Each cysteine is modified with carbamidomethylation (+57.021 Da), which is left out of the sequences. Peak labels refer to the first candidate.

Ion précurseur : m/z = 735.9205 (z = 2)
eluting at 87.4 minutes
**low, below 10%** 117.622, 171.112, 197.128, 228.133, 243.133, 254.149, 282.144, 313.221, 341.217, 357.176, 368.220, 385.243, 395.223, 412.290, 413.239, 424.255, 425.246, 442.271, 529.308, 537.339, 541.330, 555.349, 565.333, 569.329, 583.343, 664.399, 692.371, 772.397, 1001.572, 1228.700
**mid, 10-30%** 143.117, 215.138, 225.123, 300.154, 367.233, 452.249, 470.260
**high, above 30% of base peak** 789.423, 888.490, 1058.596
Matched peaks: 442.271 is y4+; 529.308 is y5+ +S; 692.371 is y6+ +Y; 789.423 is y7+ +P; 888.490 is y8+ +V; 1001.572 is y9+ +I; 1058.596 is y10+ +G; 1228.700 is y12+ +GI; 243.133 is b2+ +EL; 300.154 is b3+ +G; 413.239 is b4+ +I; 470.260 is b5+ +G; 583.343 is b6+ +I; 425.246 is y4-NH3+; 772.397 is y7-NH3+; 225.123 is b2-H2O+; 282.144 is b3-H2O+; 452.249 is b5-H2O+; 565.333 is b6-H2O+; 664.399 is b7-H2O+; 215.138 is a2+; 385.243 is a4+; 555.349 is a6+; 143.117 is LG-CO internal; 171.112 is LG internal; 197.128 is VP internal; 228.133 is GIG internal; 341.217 is LGIG internal; 367.233 is GIVP internal
Assignment: ELGIGIVPYSPLGR
Confidence in the match: 0.99
Other contenders: nothing close
Mods: none
Elemental formula: C68H111N17O19
Theoretical neutral mass: 1469.8242 Da
Mass error: +1.5 ppm
Explained intensity: 89%
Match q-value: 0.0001
Stretches of unproven order: E1-L2, P11-R14

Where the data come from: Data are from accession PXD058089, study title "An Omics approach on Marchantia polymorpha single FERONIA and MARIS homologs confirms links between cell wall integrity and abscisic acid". Material from Marchantia polymorpha was analysed. Conditions of this sample: run type: fraction series; material: thallus with rhizoids; pooled conditions: Tak-1, Tak-2, Mpfer-1, Mpmri-1; extract: strong cation exchange fractionation; fraction: SCX fraction 6. Cleaved with trypsin. Instrument: Q Exactive Plus, HCD.